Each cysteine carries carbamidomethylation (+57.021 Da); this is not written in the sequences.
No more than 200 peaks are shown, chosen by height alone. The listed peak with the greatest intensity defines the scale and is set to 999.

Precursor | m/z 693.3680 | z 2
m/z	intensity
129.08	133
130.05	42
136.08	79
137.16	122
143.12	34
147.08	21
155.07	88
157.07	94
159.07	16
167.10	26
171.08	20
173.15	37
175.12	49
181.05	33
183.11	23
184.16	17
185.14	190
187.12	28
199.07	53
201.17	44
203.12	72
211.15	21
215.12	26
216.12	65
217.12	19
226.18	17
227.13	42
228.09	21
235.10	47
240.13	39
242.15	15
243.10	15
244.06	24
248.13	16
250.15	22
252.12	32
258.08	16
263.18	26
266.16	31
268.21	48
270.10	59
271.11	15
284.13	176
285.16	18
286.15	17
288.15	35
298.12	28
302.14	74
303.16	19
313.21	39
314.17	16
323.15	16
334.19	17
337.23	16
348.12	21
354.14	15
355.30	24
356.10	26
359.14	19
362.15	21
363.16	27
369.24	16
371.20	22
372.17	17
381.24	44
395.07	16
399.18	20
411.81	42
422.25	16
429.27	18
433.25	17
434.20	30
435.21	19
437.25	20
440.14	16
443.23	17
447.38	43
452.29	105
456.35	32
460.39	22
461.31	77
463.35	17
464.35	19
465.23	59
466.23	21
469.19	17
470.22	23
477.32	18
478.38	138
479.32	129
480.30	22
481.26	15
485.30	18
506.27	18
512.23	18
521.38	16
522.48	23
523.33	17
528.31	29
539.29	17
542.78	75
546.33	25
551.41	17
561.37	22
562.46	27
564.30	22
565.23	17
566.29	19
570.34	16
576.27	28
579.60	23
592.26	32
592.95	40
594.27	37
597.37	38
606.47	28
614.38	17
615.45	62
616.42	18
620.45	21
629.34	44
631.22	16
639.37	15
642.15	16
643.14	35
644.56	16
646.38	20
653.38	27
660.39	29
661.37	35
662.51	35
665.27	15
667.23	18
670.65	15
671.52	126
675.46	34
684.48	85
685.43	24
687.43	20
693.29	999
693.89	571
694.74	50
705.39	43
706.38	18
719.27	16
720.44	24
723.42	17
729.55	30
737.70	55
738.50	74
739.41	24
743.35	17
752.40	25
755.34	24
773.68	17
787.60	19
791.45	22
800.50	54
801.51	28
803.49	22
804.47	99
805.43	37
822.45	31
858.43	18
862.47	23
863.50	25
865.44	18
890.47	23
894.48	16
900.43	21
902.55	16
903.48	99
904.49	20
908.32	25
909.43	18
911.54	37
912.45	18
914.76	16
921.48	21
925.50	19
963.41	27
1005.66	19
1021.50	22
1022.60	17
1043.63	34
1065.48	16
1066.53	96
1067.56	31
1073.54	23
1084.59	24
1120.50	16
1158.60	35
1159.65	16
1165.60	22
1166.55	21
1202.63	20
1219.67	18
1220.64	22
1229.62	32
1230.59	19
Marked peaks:
y4 478.38
a2 129.08
y1-H2O 137.16
b2 157.07
y1 155.07
precursor-H2O²⁺ 684.48
y5 615.45
y8²⁺ 465.23
y7 800.50
y2 268.21
y3 381.24
b7 643.14
y10 1158.60
y9 1043.63
y11 1229.62
y7+i 801.51
b9 908.32
y11+i 1230.59
y5+i 616.42
b9+i 909.43
b5-H2O 440.14
y10+i 1159.65
Proposed peptides:
#1 GVADDQGQHPLLK[+8.0142], probability 99%
Molecular formula: C53[13C]6H96N16[15N]2O20; Theoretical neutral mass: 1384.7190 Da; Precursor mass error: +1.7 ppm; Matched intensity: 15%

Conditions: Taxonomy: Homo sapiens. Data were collected on Orbitrap Fusion. MS2 resolution: low (0.5 m/z tolerance).